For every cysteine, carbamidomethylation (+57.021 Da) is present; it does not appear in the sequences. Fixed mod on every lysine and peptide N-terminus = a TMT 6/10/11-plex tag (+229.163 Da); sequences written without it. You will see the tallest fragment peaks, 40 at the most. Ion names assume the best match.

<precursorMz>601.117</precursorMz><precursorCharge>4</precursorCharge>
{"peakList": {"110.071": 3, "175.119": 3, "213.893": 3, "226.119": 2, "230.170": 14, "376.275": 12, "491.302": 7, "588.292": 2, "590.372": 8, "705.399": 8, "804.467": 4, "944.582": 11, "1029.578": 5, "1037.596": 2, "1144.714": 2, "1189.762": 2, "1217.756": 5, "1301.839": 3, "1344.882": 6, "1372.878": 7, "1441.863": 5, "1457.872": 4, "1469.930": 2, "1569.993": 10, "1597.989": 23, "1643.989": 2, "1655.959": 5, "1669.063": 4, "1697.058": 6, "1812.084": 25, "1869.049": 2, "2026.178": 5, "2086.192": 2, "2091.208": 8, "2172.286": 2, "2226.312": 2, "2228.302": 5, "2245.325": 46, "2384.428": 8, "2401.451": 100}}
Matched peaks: 376.275: y1 +K, 491.302: y2 +D, 590.372: y3 +V, 705.399: y4 +D, 804.467: y5 +V, 1029.578: y7 +PQ, 1457.872: y9 +KA, 944.582: b4, 1301.839: b5 +K, 1372.878: b6 +A, 1469.930: b7 +P, 1597.989: b8 +Q, 1697.058: b9 +V, 1812.084: b10 +D, 2026.178: b12 +VD, 1344.882: a6, 1569.993: a8, 1669.063: a9, 2401.451: precursor, 230.170: tag ion
Match: LKEDKAPQVDVDK [99%]
Formula: C96[13C]16H189N21[15N]4O31 | Calculated mass: 2400.4400 Da | Intensity explained: 70% | Cleavages seen: 9 of 12 | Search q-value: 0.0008 | Source protein: Glycine--tRNA ligase (GARS1, P41250) | Residues: 81-93 | Taxon: Homo sapiens | Measured neutral mass: 2400.439 Da

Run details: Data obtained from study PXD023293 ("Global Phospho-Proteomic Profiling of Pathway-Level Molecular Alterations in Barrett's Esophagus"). Sample from Homo sapiens. Conditions of this sample: material: esophageal biopsy; multiplexed: Barrett's esophagus, paired adjacent normal and non-Barrett's control biopsies. Enzyme: trypsin. Tandem mass spectra were obtained on Q Exactive HF-X. Fragment peaks have been charge-reduced to 1+ wherever their charge could be determined.